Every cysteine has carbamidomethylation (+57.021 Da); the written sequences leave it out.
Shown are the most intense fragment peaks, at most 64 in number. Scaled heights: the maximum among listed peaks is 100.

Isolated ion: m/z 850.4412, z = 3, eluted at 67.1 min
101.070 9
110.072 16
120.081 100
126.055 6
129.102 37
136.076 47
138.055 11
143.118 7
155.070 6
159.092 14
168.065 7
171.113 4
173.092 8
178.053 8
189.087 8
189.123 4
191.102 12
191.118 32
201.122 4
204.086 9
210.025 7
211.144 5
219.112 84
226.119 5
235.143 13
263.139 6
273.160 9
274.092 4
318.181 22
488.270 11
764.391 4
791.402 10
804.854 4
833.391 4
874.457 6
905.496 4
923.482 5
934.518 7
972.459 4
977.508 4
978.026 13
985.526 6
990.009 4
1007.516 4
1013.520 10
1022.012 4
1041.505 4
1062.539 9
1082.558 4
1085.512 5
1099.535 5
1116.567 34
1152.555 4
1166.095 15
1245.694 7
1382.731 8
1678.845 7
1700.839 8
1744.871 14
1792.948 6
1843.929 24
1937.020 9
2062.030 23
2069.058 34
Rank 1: FAVYDQSATALHFLGRVANPLSTA
Probability correct: 90%
PTMs: none
Molecular formula: C116H177N31O34
Monoisotopic mass: 2548.3074 Da
Error: -2.2 ppm
Backbone bonds with an ion: 9 of 23
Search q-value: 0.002
Species: Homo sapiens
Measured neutral mass: 2548.302 Da
Order not shown by the fragments: F1-A2, Q6-L11, F13-L14, G15-N19, P20-S22, T23-A24
Peak labels:
- imm(F), 120.081
- b2, 219.112
- imm(Y), 136.076
- y20, 2069.058
- y21 2+, 1116.567
- a2, 191.118
- b19, 2062.030
- b3, 318.181
- imm(H), 110.072
- y22 2+, 1166.095
- internal VY-CO, 235.143
- y2, 191.102
- y5, 488.270
- imm(Q), 101.070
- y19-NH3, 1937.020
- y13, 1382.731
- internal ST, 189.087
- y2-H2O, 173.092
- internal AV-CO, 143.118
- y12, 1245.694
- y10, 985.526
- internal VY, 263.139
- internal PL, 211.144
- internal AV, 171.113
- y19 2+, 977.508
- internal LS, 201.122

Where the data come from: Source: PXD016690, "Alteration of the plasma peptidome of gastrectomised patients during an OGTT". The sample under study is from Homo sapiens. The study asks how gastric surgery changes the plasma gut hormone response to an oral glucose tolerance test. Plasma from gastrectomised and control individuals was profiled by peptidomics to monitor insulin and incretin peptides together. Sample details: material: blood plasma; extract: acetonitrile precipitation and HLB solid-phase extraction (peptides). Was there a digestion step? No, the peptides were measured without protease treatment. Acquisition instrument: Q Exactive.